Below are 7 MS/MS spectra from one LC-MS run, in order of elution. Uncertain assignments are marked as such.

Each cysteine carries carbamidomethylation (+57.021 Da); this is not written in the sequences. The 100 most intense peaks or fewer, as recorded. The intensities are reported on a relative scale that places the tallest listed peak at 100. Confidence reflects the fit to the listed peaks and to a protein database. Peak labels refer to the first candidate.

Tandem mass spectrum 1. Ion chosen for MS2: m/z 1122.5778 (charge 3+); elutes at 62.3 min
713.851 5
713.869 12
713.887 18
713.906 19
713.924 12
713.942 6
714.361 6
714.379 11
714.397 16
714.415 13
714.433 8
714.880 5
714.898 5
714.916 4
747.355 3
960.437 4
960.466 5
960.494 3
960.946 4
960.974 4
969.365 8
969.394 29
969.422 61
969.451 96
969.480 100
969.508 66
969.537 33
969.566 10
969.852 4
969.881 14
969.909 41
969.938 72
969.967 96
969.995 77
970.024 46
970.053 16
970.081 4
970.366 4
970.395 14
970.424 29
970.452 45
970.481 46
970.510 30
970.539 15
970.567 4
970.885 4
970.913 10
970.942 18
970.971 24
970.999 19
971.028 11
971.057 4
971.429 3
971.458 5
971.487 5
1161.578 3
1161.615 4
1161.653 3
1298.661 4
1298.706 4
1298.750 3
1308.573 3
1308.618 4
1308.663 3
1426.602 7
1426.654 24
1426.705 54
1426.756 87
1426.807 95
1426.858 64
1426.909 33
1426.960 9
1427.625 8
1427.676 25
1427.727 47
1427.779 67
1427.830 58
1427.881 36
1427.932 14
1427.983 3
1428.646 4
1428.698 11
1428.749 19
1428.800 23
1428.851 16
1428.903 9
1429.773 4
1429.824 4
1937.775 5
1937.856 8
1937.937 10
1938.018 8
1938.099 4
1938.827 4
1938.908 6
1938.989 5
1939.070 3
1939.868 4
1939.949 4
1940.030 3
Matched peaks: no assignments
Peptide: none found

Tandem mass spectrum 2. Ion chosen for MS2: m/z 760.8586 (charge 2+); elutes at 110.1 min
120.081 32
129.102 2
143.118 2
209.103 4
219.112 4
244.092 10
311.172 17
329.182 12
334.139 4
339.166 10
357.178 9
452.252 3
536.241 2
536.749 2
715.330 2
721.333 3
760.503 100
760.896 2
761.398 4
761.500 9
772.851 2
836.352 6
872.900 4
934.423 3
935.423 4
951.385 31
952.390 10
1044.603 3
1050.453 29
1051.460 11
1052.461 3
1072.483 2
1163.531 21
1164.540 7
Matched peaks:
244.092: b3
329.182: a4
339.166: b4-H2O
357.178: b4
452.252: b5-H2O
721.333: y6
836.352: y7
951.385: y8
952.390: y8 isotope
1050.453: y9
1051.460: y9 isotope
1052.461: y9 2nd isotope
1163.531: y10
1164.540: y10 isotope
Peptide: EGGILVDDCEAVSR as its M+1 isotope (85%)
Theoretical neutral mass: 1518.6984 Da | Intensity explained: 46% | Bonds covered: 6 of 13 | Protein match: Ribosome maturation factor RimP (rimP, Q88DV5) | Position in protein: 50-63 | Organism: Pseudomonas putida | Residues the ladder does not order: E1-G3, C9-R14

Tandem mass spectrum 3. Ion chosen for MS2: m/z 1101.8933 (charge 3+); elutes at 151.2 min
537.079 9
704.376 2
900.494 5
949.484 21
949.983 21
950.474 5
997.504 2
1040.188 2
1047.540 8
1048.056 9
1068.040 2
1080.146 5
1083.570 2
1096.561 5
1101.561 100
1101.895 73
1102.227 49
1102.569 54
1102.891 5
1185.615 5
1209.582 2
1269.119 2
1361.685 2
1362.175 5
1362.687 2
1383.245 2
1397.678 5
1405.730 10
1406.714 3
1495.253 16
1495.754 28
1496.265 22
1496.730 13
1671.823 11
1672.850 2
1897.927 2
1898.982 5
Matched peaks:
704.376: y6
900.494: y8
949.484: y18++
949.983: y18++ isotope
1047.540: y20++
1101.561: prec+++
1101.895: prec+++ isotope
1102.227: prec+++ 2nd isotope
1102.569: prec+++ 3rd isotope
1185.615: y11
1209.582: b11
1361.685: y25++
1362.175: y25++ isotope
1362.687: y25++ 2nd isotope
1405.730: b13
1495.253: y28++
1495.754: y28++ isotope
1496.265: y28++ 2nd isotope
1897.927: y18
Peptide: GQKPVAWDQQAPVPAACQGKGDLPVLQQMGK as its M+1 isotope (45%); GQKPVAWDQ[Deamidated]QAPVPAACQGKGDLPVLQQMGK (5%); GQKPVAWDQQ[Deamidated]APVPAACQGKGDLPVLQQMGK (5%)

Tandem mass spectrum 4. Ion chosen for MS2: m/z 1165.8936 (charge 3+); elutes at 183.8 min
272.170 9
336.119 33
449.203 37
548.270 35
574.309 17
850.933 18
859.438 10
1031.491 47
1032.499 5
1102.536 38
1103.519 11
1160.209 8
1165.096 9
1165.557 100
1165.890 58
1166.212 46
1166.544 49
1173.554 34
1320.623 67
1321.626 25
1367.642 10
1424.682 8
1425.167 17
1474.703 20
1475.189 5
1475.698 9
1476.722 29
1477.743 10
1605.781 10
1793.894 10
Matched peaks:
336.119: b3
449.203: b4
548.270: b5
574.309: y4
859.438: y7
1031.491: y9
1032.499: y9 isotope
1102.536: y10
1165.557: prec+++
1165.890: prec+++ isotope
1173.554: y11
1320.623: y12
1321.626: y12 isotope
1367.642: y27++
1424.682: y28++
1476.722: y14
1605.781: y15
Peptide: DGYLVVNGGREGN[Deamidated]ATATNVEGVFAAGDVADHVYR as its M+1 isotope (40%); DGYLVVNGGREGNATATN[Deamidated]VEGVFAAGDVADHVYR as its M+1 isotope (40%); DGYLVVN[Deamidated]GGREGNATATNVEGVFAAGDVADHVYR as its M+1 isotope (10%)
Protein match: Thioredoxin reductase (trxB, Q88PR2) | Position in protein: 259-292 | Organism: Pseudomonas putida

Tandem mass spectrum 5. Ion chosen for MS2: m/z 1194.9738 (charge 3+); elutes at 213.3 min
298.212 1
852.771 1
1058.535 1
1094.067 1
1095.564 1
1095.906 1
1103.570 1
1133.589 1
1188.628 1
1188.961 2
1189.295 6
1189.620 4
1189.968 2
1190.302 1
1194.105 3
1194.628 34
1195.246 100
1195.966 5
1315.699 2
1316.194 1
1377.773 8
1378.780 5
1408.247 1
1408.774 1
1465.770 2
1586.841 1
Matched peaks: no assignments
Peptide: not identified

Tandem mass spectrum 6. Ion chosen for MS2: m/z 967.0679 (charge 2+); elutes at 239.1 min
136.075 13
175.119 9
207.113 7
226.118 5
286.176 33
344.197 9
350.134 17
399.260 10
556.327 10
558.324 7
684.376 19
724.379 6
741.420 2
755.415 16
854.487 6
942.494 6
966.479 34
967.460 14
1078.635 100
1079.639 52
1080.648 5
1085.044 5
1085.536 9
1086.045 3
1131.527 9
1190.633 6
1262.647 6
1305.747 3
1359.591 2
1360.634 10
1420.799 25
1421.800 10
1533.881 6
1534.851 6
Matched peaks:
175.119: y1
226.118: internal GAP
286.176: b3
399.260: b4
556.327: y5
684.376: y7
724.379: b7-NH3
741.420: b7
755.415: y8
854.487: b8
1078.635: y11
1079.639: y11 isotope
1080.648: y11 2nd isotope
1305.747: y13
1420.799: y14
1421.800: y14 isotope
1533.881: y15
Peptide: TALLIDNLPLLAGAPNGIR as its M+1 isotope (99%)
Theoretical neutral mass: 1931.1204 Da | Intensity explained: 66% | Bonds covered: 10 of 18 | Protein match: Type I restriction-modification system, S subunit (hsdS, Q88DS7) | Position in protein: 2-20 | Organism: Pseudomonas putida | Residues the ladder does not order: T1-L3, P9-L11, G13-A14, P15-I18

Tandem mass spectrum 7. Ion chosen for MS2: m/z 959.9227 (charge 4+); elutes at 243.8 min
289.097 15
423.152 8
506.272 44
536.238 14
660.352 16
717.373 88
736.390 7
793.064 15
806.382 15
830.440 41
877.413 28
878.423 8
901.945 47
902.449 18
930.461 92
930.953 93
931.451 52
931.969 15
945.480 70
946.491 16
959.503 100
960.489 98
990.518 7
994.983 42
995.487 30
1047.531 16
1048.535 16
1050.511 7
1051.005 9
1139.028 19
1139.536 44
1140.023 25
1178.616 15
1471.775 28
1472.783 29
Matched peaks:
423.152: b4
506.272: y4
536.238: b5
806.382: y7-NH3
901.945: y16++
902.449: y16++ isotope
930.461: y17++
994.983: y18++
995.487: y18++ isotope
1139.028: y20++
1139.536: y20++ isotope
Peptide: GSDYIGDQDAIEYMCQEGPAAVFELDHM[Oxidation]GLPFSR as its M+2 isotope (55%)

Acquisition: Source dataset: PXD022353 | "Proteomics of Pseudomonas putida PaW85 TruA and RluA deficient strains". The sample analysed here came from Pseudomonas putida KT2440. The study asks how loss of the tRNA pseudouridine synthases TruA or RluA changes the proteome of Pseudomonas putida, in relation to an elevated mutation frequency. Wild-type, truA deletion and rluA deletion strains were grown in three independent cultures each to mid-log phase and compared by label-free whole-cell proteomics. Sample details: strain: PaW85 (KT2440 isogenic); material: whole cells; genotype: rluA deletion; medium: M9 glucose + casamino acids; time: mid-log phase. The digestion used trypsin. The instrument was LTQ Orbitrap XL.